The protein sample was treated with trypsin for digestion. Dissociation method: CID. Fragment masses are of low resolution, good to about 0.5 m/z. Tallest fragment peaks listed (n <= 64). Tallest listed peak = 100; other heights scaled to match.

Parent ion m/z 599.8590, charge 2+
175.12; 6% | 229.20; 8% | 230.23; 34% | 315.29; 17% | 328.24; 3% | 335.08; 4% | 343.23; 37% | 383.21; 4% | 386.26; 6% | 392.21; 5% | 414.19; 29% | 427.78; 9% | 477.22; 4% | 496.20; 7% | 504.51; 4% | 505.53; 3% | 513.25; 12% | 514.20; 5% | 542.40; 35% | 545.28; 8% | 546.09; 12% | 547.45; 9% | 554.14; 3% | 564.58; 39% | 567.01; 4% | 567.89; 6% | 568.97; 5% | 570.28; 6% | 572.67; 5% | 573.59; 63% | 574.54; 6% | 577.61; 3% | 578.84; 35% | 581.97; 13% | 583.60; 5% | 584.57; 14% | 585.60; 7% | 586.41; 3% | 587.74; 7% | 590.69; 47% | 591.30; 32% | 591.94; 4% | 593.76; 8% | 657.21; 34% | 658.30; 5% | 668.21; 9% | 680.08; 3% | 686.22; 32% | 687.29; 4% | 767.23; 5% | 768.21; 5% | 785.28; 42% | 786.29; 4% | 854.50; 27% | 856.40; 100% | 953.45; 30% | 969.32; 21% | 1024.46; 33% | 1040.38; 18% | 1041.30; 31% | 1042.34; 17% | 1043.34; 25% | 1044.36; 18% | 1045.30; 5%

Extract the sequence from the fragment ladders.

Precursor m/z = 599.8590, charge = 2+, neutral mass = 1197.703 Da.

The y series is read from the C-terminus and starts from water plus a proton (19.018):
y1 175.12: +156.10 = R
y? 513.25: +338.13 = residues not identified by this step
y? 657.21: +143.96 = possibly G + S
y? 785.28: +128.07 = Q
y? 856.40: +71.12 = A
Between the last y ion and the whole peptide (MH+): 342.31 = L/I with the terminal +229.16

In the b series, reading runs from the N-terminus and begins at a proton (1.007):
b1 343.23: +342.22 = L/I with the terminal +229.16
b2 414.19: +70.96 = A
b3 542.40: +128.21 = Q
b5 686.22: +143.82 = possibly G + S
b7 854.50: +168.28 = possibly A + P
b8 953.45: +98.95 = V
b9 1024.46: +71.01 = A
MH+ minus water minus the last b ion: 156.24 = R

Result: [+229.1629]-LAQ<gap 143.82><gap 168.28>VAR, incomplete where a mass is shown. I and L are not distinguished.

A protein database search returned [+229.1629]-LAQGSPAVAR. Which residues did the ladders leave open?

- GS: calculated 144.053, observed 143.82
- PA: calculated 168.090, observed 168.28
The peptide's calculated mass is 1197.703 Da.

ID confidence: 0.99
Peaks accounted for: 175.12 -> y1 | 315.29 -> a1 | 328.24 -> y3-17 | 343.23 -> b1 | 386.26 -> a2 | 414.19 -> b2 | 496.20 -> y5-17 | 513.25 -> y5 | 542.40 -> b3 | 590.69 -> p-18^2 | 657.21 -> y7 | 668.21 -> b5-18 | 686.22 -> b5 | 687.29 -> b5 13C | 767.23 -> y8-18 | 768.21 -> y8-17 | 785.28 -> y8 | 786.29 -> y8 13C | 854.50 -> b7 | 856.40 -> y9 | 953.45 -> b8 | 1024.46 -> b9